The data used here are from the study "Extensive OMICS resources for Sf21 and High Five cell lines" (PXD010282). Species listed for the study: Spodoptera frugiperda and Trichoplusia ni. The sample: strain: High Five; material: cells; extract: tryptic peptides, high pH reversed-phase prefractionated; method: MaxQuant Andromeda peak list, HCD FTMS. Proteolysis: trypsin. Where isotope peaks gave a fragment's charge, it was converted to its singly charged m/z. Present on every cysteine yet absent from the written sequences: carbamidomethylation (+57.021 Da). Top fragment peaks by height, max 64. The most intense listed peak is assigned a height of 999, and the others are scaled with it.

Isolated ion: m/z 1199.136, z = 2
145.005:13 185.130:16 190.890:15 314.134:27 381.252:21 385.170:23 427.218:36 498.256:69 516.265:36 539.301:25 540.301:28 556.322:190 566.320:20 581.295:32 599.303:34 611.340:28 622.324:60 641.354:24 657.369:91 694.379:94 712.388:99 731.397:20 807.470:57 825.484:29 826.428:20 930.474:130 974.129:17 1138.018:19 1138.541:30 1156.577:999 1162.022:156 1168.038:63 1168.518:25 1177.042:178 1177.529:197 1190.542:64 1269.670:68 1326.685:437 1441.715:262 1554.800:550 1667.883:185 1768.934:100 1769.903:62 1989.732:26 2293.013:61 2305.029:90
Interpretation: LATETLTILDGLPESWTPGQVR
Conf.: firm
Mods: none
Molecular formula: C107H173N27O35
Calculated monoisotopic mass: 2396.2587 Da
Cleavages seen: 11 of 21
Protein's organism: Trichoplusia ni
Annotated peaks:
556.32	y5
657.37	y6
930.47	y8
1156.58	y10
1269.67	y11
1326.69	y12
1441.72	y13
1667.88	y15
1768.93	y16
185.13	b2
516.27	b5
539.30	y5-NH3
826.43	y7-NH3
498.26	b5-H2O
611.34	b6-H2O
712.39	b7-H2O
825.48	b8-H2O
314.13	int PES
427.22	int LPES